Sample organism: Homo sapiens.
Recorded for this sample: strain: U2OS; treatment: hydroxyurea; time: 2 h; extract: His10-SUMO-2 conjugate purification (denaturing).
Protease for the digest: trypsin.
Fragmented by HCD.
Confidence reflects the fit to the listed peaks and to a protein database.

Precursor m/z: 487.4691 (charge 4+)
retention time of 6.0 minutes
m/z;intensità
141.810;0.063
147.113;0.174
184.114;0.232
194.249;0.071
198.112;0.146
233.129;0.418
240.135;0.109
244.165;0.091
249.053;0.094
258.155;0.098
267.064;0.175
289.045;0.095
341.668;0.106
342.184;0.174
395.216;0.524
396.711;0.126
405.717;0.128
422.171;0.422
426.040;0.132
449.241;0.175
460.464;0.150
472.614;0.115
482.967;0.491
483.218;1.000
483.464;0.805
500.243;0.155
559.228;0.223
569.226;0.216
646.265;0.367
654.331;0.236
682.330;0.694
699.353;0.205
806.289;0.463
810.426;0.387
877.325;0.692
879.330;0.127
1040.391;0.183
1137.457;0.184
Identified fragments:
  147.113 y1
  198.112 b3(2+)
  258.155 b2
  341.668 b6(2+)
  395.216 b3
  396.711 b7-H2O(2+)
  405.717 b7(2+)
  422.171 y3
  482.967 precursor-H2O(4+)
  483.218 precursor-NH3(4+)
  483.464 precursor-NH3(4+)+i
  559.228 y4
  569.226 y9(2+)
  646.265 y5
  654.331 a6
  682.330 b6
  806.289 y6
  810.426 b7
  877.325 y7
  1040.391 y8
  1137.457 y9
Suggested sequence: RTHTGEKPYAC(cam)SHC(cam)DK (secure, 99%)
Modified residues: carbamidomethylation on C11 and carbamidomethylation on C14 | Molecular formula: C79H123N27O27S2 | Calculated monoisotopic mass: 1945.8523 Da | Precursor mass error: -2.6 ppm | Explained intensity: 75% | Cleavages seen: 11 of 15 | Taxon: Homo sapiens | Neutral mass: 1945.847 Da | Order taken from the database: R1-T2, T4-E6, C14-D15